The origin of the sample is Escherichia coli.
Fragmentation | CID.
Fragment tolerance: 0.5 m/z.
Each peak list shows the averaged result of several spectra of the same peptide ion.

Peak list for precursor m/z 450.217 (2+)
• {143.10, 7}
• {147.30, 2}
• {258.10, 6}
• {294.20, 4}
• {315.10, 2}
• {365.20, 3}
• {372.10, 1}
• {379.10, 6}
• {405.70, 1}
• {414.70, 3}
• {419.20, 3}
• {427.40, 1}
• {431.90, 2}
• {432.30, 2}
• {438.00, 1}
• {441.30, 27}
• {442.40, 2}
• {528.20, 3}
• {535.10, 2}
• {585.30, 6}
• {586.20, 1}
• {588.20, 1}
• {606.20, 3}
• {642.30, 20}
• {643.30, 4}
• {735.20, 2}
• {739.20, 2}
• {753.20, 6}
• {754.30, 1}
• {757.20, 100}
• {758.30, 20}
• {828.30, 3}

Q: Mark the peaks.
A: 143.10 b_2; 258.10 b_3; 294.20 y_2; 315.10 b_4; 365.20 y_3; 372.10 b_5; 379.10 y_7++; 414.70 y_8++; 441.30 precursor-H2O++; 528.20 y_4; 585.30 y_5; 586.20 y_5 M+1; 588.20 b_7-H2O; 606.20 b_7; 642.30 y_6; 643.30 y_6 M+1; 735.20 b_8-H2O; 753.20 b_8; 754.30 b_8 M+1; 757.20 y_7; 758.30 y_7 M+1; 828.30 y_8

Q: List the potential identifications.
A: AADGGYAFK 0.99

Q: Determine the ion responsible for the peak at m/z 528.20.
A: At m/z 528.20 the ion is y_4, which denotes the last 4 residues (YAFK), charge 1+.

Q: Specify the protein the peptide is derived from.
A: Maltose/maltodextrin-binding periplasmic protein (malE, P0AEX9), residues 188 to 196.